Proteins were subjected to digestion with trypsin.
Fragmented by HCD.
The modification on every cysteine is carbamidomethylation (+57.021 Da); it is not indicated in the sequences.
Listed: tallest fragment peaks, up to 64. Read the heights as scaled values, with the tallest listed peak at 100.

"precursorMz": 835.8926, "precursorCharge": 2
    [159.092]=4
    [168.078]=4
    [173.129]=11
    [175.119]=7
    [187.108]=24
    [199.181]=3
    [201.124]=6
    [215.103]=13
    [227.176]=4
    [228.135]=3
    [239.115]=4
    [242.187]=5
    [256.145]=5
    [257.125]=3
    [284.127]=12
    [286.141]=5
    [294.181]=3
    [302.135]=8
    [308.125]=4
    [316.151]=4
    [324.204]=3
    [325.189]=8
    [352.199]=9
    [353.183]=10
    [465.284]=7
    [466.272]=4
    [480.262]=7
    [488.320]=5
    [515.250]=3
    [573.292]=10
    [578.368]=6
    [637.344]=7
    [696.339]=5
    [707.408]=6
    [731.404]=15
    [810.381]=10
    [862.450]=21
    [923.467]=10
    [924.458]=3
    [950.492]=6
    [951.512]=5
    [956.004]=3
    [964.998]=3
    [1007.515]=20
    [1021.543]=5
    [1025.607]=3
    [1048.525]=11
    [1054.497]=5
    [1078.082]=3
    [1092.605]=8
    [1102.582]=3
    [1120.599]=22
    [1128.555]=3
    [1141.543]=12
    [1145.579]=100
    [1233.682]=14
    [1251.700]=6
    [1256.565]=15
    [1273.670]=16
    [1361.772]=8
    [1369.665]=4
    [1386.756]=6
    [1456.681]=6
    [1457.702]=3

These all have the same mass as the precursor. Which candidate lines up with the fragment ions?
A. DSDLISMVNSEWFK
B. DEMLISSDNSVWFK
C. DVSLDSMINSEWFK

C
Series b and y, matched ions: 4 for A, 2 for B and 12 for C.

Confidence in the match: 99%
Identified fragments:
159.092 immonium W
187.108 a2
215.103 b2
284.127 b3-H2O
294.181 y2
302.135 b3
316.151 int. SLD
480.262 y3
696.339 y5
810.381 y6
923.467 y7
1054.497 y8
1141.543 y9
1256.565 y10
1369.665 y11
1456.681 y12